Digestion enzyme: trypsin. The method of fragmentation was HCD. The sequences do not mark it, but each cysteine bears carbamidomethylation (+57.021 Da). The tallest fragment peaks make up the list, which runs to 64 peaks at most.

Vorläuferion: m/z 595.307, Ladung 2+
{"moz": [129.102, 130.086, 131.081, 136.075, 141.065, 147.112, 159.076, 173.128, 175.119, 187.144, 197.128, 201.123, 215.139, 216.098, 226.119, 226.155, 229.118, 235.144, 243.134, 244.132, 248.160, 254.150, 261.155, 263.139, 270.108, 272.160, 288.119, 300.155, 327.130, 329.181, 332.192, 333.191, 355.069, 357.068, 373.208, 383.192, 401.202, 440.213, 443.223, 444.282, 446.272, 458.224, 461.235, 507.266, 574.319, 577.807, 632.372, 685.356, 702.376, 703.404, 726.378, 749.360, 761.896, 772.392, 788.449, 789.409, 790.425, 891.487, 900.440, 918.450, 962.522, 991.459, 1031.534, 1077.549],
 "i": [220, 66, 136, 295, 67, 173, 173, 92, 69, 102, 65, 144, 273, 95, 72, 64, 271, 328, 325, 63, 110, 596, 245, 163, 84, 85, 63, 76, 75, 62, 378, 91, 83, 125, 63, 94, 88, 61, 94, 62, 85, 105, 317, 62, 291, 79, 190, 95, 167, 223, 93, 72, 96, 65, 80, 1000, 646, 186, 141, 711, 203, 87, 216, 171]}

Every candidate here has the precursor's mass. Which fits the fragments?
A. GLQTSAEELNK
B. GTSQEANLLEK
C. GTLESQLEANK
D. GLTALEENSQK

Answer: C
Per candidate, the matched b and y ions number 2 for A, 3 for B, 12 for C and 3 for D.

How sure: 0.99
Interpreted peaks:
y1-H2O 129.102
y1-NH3 130.086
a2 131.081
b2-H2O 141.065
y1 147.112
b2 159.076
TL-CO internal 187.144
TL-H2O internal 197.128
TL internal 215.139
SQ internal 216.098
LE internal 243.134
y2-NH3 244.132
b3-H2O 254.150
y2 261.155
b3 272.160
SQL internal 329.181
y3 332.192
a4 373.208
b4-H2O 383.192
b4 401.202
y4-H2O 443.223
LESQ internal 458.224
y4 461.235
y9-H2O^2+ 507.266
y5 574.319
y6-NH3 685.356
y6 702.376
y7 789.409
y8-H2O 900.440
y8 918.450
y9 1031.534